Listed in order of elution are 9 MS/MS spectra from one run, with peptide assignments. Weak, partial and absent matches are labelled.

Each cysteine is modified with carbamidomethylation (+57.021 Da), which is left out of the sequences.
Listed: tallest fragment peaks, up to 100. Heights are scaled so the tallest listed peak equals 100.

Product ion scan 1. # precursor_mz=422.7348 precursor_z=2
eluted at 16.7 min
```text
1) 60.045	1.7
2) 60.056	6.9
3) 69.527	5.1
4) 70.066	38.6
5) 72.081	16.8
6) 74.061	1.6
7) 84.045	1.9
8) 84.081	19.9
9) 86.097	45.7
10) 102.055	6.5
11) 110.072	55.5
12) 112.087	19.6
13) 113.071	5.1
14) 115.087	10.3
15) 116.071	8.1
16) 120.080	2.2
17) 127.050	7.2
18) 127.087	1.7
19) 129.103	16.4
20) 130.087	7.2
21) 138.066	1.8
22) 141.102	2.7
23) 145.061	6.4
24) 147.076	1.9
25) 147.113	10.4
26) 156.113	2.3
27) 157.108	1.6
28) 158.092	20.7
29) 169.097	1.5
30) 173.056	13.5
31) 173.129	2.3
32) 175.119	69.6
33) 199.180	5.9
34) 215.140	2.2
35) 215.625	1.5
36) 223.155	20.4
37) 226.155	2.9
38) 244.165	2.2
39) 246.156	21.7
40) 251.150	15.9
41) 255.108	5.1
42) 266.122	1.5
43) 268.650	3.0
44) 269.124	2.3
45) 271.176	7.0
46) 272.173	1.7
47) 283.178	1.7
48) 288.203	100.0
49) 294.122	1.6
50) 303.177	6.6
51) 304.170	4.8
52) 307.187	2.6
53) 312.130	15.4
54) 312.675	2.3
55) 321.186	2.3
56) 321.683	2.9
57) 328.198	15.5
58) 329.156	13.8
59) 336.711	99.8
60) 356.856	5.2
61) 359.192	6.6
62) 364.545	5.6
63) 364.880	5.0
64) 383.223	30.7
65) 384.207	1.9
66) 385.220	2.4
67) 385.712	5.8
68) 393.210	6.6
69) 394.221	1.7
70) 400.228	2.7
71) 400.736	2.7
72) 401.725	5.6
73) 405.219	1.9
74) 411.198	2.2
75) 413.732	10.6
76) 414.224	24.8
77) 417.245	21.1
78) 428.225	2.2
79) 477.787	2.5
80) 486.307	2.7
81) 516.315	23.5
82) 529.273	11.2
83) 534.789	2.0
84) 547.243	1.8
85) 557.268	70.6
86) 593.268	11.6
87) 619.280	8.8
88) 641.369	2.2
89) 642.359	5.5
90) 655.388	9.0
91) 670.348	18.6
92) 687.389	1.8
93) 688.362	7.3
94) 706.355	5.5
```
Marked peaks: y1 +R 175.12 | y2 +L 288.20 | y3 +E 417.25 | y4 +V 516.32 | y5++ +R 336.71 | y6++ +D 394.22 | b2 +GD 173.06 | b3 +R 329.16 | b4 +V 428.23 | b5 +E 557.27 | b6 +L 670.35 | y1-H2O 157.11 | y1-NH3 158.09 | y2-NH3 271.18 | y5-NH3 655.39 | y5-NH3++ 328.20 | y6-H2O++ 385.22 | y6-NH3++ 385.71 | b3-NH3 312.13 | b4-NH3 411.20 | a2 145.06 | a4 400.23 | a5 529.27 | a6 642.36 | precursor-H2O++ 413.73 | precursor-NH3++ 414.22 | imm. V 72.08 | imm. E-H2O 84.05 | imm. L/I 86.10 | imm. E 102.06 | imm. R-NH3 112.09
Assignment: GDRVELR - 90%
Precursor error: -1.4 ppm
Measured neutral mass: 843.455 Da
Order not fixed by the main ion series: none

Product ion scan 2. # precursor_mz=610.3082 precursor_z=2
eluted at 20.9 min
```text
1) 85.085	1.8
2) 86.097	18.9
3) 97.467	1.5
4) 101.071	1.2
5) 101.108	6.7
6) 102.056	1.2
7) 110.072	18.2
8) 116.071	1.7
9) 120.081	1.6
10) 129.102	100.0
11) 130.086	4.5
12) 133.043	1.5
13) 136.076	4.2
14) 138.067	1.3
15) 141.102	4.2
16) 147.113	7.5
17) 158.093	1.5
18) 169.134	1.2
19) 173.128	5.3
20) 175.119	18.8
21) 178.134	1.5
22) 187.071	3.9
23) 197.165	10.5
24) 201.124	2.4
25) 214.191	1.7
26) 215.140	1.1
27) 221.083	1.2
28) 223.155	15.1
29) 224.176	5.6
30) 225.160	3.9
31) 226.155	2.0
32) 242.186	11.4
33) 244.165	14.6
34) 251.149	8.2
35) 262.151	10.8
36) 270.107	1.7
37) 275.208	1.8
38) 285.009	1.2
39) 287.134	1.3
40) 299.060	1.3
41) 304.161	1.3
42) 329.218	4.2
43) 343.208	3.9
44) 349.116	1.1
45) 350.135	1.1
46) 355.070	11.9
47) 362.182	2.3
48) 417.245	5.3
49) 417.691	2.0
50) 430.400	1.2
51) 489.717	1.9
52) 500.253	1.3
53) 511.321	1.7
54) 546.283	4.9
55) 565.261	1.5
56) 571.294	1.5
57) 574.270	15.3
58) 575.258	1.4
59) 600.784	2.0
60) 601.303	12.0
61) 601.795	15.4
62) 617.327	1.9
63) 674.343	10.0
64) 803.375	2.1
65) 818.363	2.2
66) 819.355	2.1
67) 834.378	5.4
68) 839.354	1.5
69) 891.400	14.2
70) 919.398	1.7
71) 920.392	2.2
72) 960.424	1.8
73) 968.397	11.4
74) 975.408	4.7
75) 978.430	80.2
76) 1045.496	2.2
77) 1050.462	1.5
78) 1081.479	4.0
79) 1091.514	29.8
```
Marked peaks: no ion series assigned
Assignment: no reliable match
Measured neutral mass: 1218.602 Da

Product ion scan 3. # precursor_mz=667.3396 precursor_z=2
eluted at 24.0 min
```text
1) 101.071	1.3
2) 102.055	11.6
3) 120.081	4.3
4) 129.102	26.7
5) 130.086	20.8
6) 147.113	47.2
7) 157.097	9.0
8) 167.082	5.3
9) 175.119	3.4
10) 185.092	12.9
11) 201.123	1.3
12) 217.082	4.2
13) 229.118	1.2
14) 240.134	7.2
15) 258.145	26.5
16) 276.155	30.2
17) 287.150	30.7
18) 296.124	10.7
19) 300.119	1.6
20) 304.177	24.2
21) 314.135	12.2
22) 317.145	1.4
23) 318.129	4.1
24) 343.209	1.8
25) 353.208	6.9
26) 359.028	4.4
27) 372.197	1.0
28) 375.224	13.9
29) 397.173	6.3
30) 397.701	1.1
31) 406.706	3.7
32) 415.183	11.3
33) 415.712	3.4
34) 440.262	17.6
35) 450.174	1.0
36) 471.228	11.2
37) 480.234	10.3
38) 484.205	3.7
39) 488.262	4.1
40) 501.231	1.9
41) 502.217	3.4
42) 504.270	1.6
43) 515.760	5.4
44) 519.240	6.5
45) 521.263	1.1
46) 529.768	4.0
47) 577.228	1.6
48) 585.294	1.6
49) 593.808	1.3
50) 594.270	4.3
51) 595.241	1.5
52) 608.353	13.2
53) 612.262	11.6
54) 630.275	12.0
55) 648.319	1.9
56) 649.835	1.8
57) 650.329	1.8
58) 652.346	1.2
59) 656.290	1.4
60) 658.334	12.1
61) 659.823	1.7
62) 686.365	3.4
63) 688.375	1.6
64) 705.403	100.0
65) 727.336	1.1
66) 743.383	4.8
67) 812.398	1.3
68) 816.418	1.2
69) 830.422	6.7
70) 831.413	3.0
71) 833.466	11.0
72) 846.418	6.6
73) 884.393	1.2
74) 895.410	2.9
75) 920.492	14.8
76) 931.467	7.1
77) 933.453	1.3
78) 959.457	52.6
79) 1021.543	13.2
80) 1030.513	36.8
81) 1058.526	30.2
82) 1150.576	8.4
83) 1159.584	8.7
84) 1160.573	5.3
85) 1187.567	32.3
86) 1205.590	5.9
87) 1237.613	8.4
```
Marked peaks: no ion series assigned
Assignment: no confident match
Measured neutral mass: 1332.665 Da

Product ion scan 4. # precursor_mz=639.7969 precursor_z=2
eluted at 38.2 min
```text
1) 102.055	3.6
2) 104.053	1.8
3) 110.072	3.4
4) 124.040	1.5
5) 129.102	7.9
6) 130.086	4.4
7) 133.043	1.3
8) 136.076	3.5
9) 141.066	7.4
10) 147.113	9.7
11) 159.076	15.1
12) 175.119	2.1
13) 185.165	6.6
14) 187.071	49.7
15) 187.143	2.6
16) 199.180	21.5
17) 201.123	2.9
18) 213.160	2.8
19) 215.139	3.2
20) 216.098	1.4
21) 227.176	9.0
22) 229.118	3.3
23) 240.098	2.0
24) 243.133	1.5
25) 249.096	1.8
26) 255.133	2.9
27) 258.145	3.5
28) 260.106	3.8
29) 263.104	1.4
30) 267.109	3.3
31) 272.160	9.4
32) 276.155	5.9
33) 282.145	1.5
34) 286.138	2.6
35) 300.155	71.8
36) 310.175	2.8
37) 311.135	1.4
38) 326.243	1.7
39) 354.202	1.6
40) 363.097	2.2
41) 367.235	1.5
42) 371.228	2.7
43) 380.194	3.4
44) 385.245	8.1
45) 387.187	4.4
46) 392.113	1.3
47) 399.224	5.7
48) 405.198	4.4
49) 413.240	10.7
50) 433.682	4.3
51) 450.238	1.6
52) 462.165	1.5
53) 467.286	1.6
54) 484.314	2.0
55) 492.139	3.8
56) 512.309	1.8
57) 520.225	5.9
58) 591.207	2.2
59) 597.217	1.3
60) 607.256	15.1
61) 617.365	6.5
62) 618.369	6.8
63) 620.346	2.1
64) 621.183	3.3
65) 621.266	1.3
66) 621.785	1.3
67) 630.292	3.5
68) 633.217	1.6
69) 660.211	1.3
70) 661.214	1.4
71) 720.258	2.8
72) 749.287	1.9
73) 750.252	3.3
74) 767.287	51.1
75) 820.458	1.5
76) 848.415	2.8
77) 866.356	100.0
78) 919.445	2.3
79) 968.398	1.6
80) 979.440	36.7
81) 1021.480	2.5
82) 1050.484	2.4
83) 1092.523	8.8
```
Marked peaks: no ion series assigned
Assignment: no reliable match
Measured neutral mass: 1277.579 Da

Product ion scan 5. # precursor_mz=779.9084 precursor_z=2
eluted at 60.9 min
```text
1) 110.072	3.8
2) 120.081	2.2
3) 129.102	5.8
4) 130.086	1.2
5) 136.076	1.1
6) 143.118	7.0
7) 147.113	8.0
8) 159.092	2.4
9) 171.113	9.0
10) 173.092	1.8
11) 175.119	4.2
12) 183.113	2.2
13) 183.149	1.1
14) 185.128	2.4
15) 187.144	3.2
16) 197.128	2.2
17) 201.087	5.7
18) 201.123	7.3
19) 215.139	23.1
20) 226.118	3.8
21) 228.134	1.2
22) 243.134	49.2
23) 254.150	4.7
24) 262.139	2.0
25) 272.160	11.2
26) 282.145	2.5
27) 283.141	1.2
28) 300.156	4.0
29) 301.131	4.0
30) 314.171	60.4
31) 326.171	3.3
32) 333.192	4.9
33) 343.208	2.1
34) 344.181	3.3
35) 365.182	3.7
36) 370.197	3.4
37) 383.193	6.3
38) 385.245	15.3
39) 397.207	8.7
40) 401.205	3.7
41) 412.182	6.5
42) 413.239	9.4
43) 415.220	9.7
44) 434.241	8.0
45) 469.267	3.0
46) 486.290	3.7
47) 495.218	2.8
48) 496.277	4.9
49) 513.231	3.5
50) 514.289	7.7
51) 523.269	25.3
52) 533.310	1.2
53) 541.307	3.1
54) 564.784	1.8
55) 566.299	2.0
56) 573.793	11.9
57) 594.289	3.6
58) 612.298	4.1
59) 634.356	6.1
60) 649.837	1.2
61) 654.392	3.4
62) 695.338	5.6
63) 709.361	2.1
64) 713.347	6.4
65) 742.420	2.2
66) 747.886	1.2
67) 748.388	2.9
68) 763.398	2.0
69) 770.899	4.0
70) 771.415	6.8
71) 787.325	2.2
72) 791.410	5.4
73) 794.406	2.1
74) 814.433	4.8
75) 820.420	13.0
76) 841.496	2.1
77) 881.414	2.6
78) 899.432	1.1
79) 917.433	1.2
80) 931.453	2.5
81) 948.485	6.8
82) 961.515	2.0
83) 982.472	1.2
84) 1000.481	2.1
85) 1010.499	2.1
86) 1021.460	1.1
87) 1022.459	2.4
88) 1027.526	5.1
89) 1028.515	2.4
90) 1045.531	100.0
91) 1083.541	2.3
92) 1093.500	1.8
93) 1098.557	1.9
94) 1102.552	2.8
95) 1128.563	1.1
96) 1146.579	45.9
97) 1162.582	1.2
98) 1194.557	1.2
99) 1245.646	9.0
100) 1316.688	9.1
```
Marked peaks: no ion series assigned
Assignment: unknown
Measured neutral mass: 1557.802 Da

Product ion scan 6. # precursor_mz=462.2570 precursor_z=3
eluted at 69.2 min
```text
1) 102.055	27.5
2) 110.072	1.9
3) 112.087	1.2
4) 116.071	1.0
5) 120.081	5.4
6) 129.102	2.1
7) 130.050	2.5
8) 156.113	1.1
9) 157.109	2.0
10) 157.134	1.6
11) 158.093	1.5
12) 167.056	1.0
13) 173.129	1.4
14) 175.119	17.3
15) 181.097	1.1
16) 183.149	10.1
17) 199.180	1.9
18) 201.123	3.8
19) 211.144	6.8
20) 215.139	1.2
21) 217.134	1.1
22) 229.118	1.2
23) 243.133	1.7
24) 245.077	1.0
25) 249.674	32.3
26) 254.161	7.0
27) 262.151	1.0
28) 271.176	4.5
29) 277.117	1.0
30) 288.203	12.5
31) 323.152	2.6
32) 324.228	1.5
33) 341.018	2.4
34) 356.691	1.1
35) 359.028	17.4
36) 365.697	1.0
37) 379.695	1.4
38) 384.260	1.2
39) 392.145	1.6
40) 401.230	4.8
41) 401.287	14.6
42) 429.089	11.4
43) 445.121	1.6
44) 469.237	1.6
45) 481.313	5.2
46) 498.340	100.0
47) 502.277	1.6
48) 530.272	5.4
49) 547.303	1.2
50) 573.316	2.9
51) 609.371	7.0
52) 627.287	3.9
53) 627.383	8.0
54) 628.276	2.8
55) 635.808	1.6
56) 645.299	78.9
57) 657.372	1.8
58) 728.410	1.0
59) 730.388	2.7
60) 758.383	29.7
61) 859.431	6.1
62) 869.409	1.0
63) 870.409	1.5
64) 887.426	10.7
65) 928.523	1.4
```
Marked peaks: no ion series assigned
Assignment: not identified
Measured neutral mass: 1383.749 Da

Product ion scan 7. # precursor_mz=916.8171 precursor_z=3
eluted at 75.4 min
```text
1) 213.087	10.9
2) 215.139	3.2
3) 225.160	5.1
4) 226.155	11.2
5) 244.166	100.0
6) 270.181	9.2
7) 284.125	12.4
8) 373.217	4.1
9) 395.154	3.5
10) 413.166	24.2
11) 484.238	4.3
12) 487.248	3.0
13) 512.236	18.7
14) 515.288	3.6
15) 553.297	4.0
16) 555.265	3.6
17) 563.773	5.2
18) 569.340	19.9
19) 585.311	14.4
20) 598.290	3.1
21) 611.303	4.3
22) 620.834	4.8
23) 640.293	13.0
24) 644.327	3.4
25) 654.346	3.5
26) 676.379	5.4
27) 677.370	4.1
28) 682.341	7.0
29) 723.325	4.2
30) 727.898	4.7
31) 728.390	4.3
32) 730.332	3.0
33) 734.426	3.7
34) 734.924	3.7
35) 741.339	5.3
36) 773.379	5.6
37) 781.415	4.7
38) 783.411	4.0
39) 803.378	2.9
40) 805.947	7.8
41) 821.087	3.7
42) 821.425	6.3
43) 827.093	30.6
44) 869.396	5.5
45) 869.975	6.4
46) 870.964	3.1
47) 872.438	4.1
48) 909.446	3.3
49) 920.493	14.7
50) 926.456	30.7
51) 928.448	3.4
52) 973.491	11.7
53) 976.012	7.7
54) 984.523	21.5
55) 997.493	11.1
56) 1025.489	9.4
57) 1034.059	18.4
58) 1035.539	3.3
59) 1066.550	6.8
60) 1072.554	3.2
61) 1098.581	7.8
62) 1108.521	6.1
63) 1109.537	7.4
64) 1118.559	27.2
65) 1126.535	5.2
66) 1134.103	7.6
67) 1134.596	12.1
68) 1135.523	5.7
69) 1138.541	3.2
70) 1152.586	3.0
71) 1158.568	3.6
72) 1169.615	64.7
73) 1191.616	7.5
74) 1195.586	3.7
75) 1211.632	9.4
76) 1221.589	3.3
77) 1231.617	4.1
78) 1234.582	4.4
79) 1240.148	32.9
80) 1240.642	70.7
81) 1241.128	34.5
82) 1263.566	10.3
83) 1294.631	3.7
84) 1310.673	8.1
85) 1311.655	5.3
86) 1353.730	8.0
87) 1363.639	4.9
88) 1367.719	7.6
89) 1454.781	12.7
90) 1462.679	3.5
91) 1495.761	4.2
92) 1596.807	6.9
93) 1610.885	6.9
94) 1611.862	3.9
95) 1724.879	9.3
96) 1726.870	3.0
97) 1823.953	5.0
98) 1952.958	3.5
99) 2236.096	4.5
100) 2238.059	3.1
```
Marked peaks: no ion series assigned
Assignment: unidentified
Measured neutral mass: 2747.429 Da

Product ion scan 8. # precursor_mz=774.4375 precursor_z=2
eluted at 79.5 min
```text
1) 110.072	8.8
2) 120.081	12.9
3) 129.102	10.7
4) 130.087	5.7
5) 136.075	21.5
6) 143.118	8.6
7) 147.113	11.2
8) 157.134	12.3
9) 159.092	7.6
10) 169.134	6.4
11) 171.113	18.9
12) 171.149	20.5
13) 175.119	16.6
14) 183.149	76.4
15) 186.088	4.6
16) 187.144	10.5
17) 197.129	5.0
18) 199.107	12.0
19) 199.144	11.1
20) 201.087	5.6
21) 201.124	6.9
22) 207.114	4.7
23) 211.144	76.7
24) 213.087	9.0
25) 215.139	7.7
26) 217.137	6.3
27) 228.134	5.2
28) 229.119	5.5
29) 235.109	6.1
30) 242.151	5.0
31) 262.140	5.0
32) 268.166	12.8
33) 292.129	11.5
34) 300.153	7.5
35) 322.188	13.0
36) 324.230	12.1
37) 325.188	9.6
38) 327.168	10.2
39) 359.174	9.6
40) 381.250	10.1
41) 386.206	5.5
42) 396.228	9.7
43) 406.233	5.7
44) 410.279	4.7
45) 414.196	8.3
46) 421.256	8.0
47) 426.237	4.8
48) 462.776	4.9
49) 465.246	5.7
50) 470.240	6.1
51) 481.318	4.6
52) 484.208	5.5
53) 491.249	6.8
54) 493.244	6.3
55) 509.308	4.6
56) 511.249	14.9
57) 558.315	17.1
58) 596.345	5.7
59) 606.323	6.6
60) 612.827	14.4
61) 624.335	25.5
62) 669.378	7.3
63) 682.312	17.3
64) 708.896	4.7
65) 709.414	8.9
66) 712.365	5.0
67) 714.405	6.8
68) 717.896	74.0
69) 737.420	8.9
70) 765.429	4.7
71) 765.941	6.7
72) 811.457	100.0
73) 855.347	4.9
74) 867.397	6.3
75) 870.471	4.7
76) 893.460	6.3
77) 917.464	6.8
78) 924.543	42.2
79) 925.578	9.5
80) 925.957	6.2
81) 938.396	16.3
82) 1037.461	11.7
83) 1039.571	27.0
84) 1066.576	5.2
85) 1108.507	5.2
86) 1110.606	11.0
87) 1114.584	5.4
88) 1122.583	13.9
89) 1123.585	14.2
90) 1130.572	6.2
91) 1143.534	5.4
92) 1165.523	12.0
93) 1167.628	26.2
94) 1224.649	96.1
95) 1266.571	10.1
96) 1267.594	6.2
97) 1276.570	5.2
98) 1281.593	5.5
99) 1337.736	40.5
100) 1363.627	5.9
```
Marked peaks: no ion series assigned
Assignment: no confident match
Measured neutral mass: 1546.860 Da

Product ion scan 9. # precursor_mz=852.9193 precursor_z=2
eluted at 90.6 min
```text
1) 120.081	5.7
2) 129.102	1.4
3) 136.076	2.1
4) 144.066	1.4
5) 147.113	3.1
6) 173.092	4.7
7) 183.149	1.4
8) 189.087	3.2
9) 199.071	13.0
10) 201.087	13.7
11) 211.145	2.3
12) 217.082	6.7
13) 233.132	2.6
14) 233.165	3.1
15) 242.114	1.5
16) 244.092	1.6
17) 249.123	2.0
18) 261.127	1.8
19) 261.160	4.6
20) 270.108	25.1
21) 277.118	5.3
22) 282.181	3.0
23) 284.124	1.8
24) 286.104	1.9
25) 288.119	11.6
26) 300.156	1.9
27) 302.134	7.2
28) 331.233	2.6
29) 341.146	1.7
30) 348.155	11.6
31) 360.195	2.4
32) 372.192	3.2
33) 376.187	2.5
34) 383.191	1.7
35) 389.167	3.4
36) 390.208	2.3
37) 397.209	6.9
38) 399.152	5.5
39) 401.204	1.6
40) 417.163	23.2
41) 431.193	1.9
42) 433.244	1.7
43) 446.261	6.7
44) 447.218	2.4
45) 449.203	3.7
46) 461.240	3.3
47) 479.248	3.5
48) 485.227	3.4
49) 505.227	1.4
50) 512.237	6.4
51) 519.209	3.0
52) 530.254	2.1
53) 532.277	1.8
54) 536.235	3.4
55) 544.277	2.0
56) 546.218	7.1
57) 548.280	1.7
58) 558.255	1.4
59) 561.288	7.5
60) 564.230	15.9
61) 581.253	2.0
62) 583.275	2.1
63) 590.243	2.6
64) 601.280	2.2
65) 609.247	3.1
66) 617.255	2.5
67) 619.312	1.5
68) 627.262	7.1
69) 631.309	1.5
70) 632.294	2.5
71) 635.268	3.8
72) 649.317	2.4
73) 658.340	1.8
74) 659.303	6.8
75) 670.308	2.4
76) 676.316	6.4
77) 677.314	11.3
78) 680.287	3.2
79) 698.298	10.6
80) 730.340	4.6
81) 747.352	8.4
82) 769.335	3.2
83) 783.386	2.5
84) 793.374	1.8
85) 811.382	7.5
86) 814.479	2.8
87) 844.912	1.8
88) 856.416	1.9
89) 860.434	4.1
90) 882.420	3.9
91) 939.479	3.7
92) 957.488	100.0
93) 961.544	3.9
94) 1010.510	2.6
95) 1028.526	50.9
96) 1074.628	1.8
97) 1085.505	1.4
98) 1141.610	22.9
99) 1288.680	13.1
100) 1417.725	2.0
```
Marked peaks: no ion series assigned
Assignment: no peptide assigned
Measured neutral mass: 1703.824 Da

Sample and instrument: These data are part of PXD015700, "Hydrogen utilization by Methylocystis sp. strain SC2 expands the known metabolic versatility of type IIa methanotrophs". Derived from Methylocystis hydrogenophila. Sample details: strain: SC2; material: cells. Protease: trypsin. The mass spectrometer was Q Exactive.